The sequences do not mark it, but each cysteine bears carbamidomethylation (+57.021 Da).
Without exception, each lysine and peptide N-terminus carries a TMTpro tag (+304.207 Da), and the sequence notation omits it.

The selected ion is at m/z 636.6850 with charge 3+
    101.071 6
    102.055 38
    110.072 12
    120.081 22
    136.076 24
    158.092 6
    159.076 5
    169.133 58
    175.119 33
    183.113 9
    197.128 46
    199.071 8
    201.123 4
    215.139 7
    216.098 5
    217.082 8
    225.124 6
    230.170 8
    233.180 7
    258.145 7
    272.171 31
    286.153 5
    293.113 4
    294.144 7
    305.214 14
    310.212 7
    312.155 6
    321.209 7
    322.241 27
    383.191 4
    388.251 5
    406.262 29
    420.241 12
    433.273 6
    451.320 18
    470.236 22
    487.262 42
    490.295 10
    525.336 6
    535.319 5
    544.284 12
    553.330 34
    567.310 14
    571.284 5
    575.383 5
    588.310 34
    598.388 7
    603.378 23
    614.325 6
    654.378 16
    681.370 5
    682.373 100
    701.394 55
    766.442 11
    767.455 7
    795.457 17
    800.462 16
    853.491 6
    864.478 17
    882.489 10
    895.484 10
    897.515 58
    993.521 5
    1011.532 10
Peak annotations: y1 +R = 175.119, y4 +PSQ = 487.262, y5 +T = 588.310, y6 +I = 701.394, y7 +V = 800.462, y8 +P = 897.515, b1 +T = 406.262, b2 +F = 553.330, b3 +E = 682.373, b4 +I = 795.457, b5 +S = 882.489, b6 +E = 1011.532, y1-17 = 158.092, y2-17 = 286.153, y4-17 = 470.236, y5-17 = 571.284, b2-18 = 535.319, b5-18 = 864.478, b6-18 = 993.521, a2 = 525.336, a3 = 654.378, int(PV-28) = 169.133, int(IS-18) = 183.113, int(PV) = 197.128, int(SE-18) = 199.071, int(IS) = 201.123, int(IT) = 215.139, int(SQ) = 216.098, int(SE) = 217.082, int(PVI) = 310.212, imm Q = 101.071, imm E = 102.055, imm F = 120.081, whole tag = 305.214
Likeliest peptide: TFEISEPVITPSQR (very strong)
Mods: only the fixed ones
Error: +0.4 ppm
Bonds covered: 11 of 13
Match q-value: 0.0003
Protein match: Non-structural maintenance of chromosomes element 4 homolog A (NSMCE4A, Q9NXX6)
Organism: Homo sapiens
Order not shown by the fragments: P11-Q13

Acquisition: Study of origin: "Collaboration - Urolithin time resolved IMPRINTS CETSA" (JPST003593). The sample is from Homo sapiens. Time-resolved IMPRINTS-CETSA was used to profile changes in protein thermal stability and abundance in HEK293 cells treated with urolithin. Cells from three biological replicates treated with DMSO or urolithin for 30 min, 2 h, 6 h and 12 h were heated and multiplexed with TMT16 labels, and each multiplex was fractionated before LC-MS. Recorded for this sample: strain: HEK293; material: cells; fraction: 8. The protease here was trypsin. The fragmentation method was HCD, and the measurements were made on Q Exactive.